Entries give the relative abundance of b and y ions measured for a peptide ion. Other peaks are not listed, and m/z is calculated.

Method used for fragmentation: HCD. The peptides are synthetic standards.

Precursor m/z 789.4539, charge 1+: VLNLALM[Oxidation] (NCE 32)
166.05 -- 0.53 y1
213.16 -- 0.31 b2
279.14 -- 0.68 y2
327.20 -- 1.00 b3
350.17 -- 0.15 y3
440.29 -- 0.22 b4
511.32 -- 0.37 b5

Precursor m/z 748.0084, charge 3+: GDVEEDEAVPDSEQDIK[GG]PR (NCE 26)
173.06 -- 0.01 b2
272.12 -- 0.10 b3
272.17 -- 0.15 y2
401.17 -- 0.08 b4
514.31 -- 0.12 y3
530.21 -- 0.05 b5
543.78 -- 0.01 y8^2
627.39 -- 0.07 y4
645.24 -- 0.02 b6
649.82 -- 1.00 y10^2
699.35 -- 0.17 y11^2
734.87 -- 0.01 y12^2
742.42 -- 0.09 y5
774.28 -- 0.03 b7
799.39 -- 0.02 y13^2
845.32 -- 0.08 b8
856.91 -- 0.03 y14^2
870.48 -- 0.08 y6
921.43 -- 0.05 y15^2
944.38 -- 0.09 b9
985.95 -- 0.03 y16^2
999.52 -- 0.03 y7
1086.55 -- 0.05 y8
1201.58 -- 0.03 y9
1298.63 -- 0.47 y10
1397.70 -- 0.02 y11

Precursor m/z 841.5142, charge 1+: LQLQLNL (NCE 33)
242.15 -- 1.00 b2
246.14 -- 0.11 y2
355.23 -- 0.77 b3
359.23 -- 0.08 y3
483.29 -- 0.29 b4
487.29 -- 0.09 y4
596.38 -- 0.11 b5
600.37 -- 0.03 y5
710.42 -- 0.05 b6